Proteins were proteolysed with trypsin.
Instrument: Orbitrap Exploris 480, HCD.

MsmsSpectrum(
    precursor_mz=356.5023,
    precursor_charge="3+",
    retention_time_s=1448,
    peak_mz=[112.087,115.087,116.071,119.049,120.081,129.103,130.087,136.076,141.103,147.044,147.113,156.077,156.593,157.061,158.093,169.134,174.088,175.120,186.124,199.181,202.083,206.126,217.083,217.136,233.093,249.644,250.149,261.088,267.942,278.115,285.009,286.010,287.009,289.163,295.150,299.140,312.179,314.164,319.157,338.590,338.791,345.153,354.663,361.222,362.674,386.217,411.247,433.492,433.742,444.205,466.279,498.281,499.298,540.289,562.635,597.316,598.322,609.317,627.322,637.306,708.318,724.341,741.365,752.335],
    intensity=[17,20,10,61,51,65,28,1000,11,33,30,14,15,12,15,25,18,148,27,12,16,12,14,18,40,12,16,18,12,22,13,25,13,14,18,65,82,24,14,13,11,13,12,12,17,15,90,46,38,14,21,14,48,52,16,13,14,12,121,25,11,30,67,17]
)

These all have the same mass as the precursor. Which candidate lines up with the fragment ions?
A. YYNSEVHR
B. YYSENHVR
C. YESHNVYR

Answer: A
b and y ions with a match: 9 for A, 4 for B and 1 for C.

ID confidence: firm, 99%
Identified fragments: 112.087 imm R-NH3, 136.076 imm Y, 156.593 y2^2, 158.093 y1-NH3, 174.088 int. NS-CO, 175.120 y1, 202.083 int. NS, 206.126 y3^2, 217.083 int. SE, 278.115 int. YN, 295.150 y2-NH3, 299.140 a2, 312.179 y2, 314.164 y5^2, 362.674 y6-NH3^2, 411.247 y3, 444.205 y7-NH3^2, 540.289 y4, 609.317 y5-H2O, 627.322 y5, 724.341 y6-NH3, 741.365 y6